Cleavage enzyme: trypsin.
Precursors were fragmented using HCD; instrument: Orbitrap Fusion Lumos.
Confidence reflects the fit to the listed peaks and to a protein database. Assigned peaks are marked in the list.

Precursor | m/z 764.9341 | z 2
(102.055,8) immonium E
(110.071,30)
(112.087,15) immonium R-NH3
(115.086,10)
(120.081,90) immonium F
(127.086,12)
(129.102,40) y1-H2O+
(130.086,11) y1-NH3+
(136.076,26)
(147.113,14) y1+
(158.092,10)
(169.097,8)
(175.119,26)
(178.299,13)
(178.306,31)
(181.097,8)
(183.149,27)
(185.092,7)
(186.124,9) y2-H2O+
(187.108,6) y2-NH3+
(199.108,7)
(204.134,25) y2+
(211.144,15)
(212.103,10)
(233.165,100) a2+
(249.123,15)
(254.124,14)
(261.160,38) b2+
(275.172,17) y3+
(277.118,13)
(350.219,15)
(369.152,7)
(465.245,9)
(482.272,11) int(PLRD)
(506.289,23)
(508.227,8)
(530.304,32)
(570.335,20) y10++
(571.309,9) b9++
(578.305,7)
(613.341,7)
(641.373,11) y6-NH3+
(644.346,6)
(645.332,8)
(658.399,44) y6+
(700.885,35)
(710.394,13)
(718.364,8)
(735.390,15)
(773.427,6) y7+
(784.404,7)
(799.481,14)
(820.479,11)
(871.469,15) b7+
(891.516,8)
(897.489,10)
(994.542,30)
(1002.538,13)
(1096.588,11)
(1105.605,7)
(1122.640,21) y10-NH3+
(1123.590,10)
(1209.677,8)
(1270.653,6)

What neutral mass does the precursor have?
1527.854 Da, found by subtracting 1.00728 from the m/z and multiplying the difference by 2.

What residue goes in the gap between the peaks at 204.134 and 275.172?
Difference 71.038, in line with alanine (A) (residue mass 71.037).

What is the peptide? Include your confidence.
IFEPLRDNRLAGK, probability 0.99

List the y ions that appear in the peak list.
y1, y2, y3, y6, y7 and y10.

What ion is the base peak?
The signal at m/z 233.165 is annotated a2+: the first 2 residues (IF), charge 1+, minus CO.